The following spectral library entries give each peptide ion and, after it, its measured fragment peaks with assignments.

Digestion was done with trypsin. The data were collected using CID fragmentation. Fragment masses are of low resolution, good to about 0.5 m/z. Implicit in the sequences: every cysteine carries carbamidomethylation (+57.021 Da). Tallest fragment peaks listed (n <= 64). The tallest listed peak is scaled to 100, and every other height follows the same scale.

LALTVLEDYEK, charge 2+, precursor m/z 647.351
253.08=5, 272.10=8, 298.09=9 = b3,
300.10=8, 367.11=16, 371.09=8 = a4,
381.08=8 = b4-H2O, 385.12=6, 399.14=16 = b4,
439.04=8 = y3, 470.20=6 = a5, 471.36=6,
480.14=39 = b5-H2O, 481.12=13 = b5-H2O 13C, 498.10=36 = b5,
499.08=11 = b5 13C, 522.28=6, 546.28=7,
554.06=24 = y4, 555.08=29 = y9++, 555.79=20,
593.20=15 = b6-H2O, 594.20=6 = b6-H2O 13C, 597.88=8,
598.69=7, 605.08=22, 608.94=10,
609.89=6, 611.24=28 = b6, 612.23=7 = b6 13C,
629.30=7, 638.37=58 = prec-H2O++, 639.28=18,
683.04=49 = y5, 684.06=21 = y5 13C, 684.98=5,
721.07=5, 722.07=8 = b7-H2O, 723.12=5 = b7-H2O 13C,
740.19=9 = b7, 741.21=6, 743.18=5,
759.19=8, 760.09=6, 796.09=100 = y6,
797.07=50 = y6 13C, 798.06=14, 855.15=5 = b8,
895.17=36 = y7, 896.16=21 = y7 13C, 897.15=8,
904.87=11, 922.13=8, 923.10=6,
993.19=14, 994.19=14, 995.14=6,
996.11=37 = y8, 997.12=21 = y8 13C, 998.22=8,
1109.24=20 = y9, 1110.18=16 = y9 13C, 1111.22=6,
1147.20=6 = b10
Match confidence: 99%